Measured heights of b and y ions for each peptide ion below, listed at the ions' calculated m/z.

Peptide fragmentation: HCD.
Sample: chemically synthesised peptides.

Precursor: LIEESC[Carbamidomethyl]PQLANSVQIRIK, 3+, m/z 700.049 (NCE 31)
147.113	80	y1
227.175	470	b2
260.197	30	y2
356.218	80	b3
416.298	210	y3
529.382	140	y4
635.385	20	y11^2
657.441	250	y5
683.912	999	y12^2
732.323	20	b6
756.509	90	y6
763.927	230	y13^2
807.443	330	y14^2
843.541	190	y7
871.965	250	y15^2
936.486	609	y16^2
957.584	380	y8
993.028	70	y17^2
1028.621	549	y9
1141.705	260	y10
1269.764	30	y11
1366.817	360	y12

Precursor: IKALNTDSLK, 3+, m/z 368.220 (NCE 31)
147.113	999	y1
242.186	230	b2
260.197	360	y2
313.223	270	b3
347.229	849	y3
426.307	60	b4
462.256	579	y4
495.285	140	y9^2
540.350	40	b5
563.304	470	y5
677.346	180	y6
790.430	180	y7
843.457	140	b8
861.468	210	y8

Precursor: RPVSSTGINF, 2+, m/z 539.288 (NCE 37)
166.086	290	y1
254.161	20	b2
280.129	140	y2
353.230	40	b3
440.262	40	b4
527.294	40	b5
628.341	80	b6
685.363	999	b7
798.447	360	b8
912.490	170	b9